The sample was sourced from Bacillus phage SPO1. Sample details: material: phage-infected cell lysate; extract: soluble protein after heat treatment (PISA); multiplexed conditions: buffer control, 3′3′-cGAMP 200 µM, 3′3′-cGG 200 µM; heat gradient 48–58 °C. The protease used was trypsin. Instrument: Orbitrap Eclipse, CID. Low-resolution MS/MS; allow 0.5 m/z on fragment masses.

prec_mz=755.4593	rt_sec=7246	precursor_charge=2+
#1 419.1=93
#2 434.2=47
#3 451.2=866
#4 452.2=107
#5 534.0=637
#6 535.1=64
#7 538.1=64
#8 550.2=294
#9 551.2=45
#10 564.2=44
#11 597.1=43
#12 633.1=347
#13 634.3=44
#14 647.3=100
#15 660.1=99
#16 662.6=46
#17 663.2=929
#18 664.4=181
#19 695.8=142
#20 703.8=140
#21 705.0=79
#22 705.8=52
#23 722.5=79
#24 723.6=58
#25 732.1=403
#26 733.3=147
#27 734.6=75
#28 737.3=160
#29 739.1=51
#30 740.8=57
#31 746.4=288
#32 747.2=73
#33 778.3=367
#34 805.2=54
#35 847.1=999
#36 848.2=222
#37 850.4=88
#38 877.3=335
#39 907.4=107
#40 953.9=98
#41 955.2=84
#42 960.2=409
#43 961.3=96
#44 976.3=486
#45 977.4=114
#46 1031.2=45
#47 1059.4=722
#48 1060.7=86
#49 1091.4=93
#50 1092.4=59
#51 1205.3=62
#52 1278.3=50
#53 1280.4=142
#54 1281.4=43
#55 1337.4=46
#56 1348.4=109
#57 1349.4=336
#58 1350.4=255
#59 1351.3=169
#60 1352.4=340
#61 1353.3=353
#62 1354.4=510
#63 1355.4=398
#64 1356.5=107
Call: (+304.21)-NDVVDLVK(+304.21)
Match confidence: 99%
Other possibilities: n/a
Modifications: a TMTpro tag on the N-terminus and a TMTpro tag on K8
Molecular formula: C55[13C]14H118N12[15N]4O20
Monoisotopic mass: 1508.9059 Da
Precursor error: -1.3 ppm
Explained intensity: 63%
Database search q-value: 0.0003
Order not fixed by the main ion series: none
Annotated peaks: b1 (419.1), y1-NH3 (434.2), y1 (451.2), y1 M+1 (452.2), b2 (534.0), b2 M+1 (535.1), y2 (550.2), y2 M+1 (551.2), b3 (633.1), b3 M+1 (634.3), y3 (663.2), y3 M+1 (664.4), b4 (732.1), b4 M+1 (733.3), prec-H2O(2+) (746.4), y4 (778.3), b5 (847.1), b5 M+1 (848.2), y5 (877.3), b6 (960.2), b6 M+1 (961.3), y6 (976.3), y6 M+1 (977.4), b7 (1059.4), y7 (1091.4), y7 M+1 (1092.4)